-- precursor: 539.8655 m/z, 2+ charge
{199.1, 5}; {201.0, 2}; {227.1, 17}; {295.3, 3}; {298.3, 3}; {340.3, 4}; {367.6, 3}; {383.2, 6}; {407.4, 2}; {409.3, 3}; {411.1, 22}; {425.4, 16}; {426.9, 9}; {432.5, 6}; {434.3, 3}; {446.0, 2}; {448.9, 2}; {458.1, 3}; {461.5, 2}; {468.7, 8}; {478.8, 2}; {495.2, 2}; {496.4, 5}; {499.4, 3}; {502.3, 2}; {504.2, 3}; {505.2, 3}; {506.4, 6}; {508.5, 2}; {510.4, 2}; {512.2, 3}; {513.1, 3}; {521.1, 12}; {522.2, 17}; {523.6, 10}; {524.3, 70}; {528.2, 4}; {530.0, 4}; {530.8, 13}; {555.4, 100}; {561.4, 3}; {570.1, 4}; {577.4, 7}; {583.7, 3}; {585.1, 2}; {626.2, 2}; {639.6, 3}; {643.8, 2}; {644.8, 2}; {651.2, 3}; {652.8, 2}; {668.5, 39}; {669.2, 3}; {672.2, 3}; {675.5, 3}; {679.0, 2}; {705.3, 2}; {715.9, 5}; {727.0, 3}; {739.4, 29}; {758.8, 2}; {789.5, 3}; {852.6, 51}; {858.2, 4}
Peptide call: LLLAIPPTLK
Confidence: firm
Formula: C53H95N11O12 | Calculated mass: 1077.7162 Da | Precursor error: +0.3 ppm | Intensity explained: 64% | Cleavages seen: 4 of 9 | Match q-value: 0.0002 | Measured neutral mass: 1077.716 Da | Order not fixed by the main ion series: P6-K10
Ions assigned: 555.4 = y5, 524.3 = b5, 852.6 = y8, 668.5 = y6, 739.4 = y7, 411.1 = b4, 227.1 = b2, 530.8 = precursor-H2O²⁺, 426.9 = y8²⁺, 506.4 = b5-H2O, 199.1 = a2, 340.3 = b3

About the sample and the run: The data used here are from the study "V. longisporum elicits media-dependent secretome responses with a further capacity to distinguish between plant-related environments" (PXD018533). The sample material stems from Verticillium longisporum. Supernatant proteins precipitated with TCA/acetone, separated by 12% SDS-PAGE, lanes cut into ten slices, in-gel trypsin digestion; C18 PepMap nano-LC with LTQ Velos Pro MS/MS; Proteome Discoverer Sequest/Mascot search, spectral counting. The sample: strain: Vl43; material: culture supernatant (exoproteome); medium: simulated xylem medium; time: 4 days in test medium after 4 days pre-culture. Peptides were generated by digestion with trypsin. These are CID spectra acquired on LTQ Orbitrap Velos. Low-resolution MS/MS; allow 0.5 m/z on fragment masses.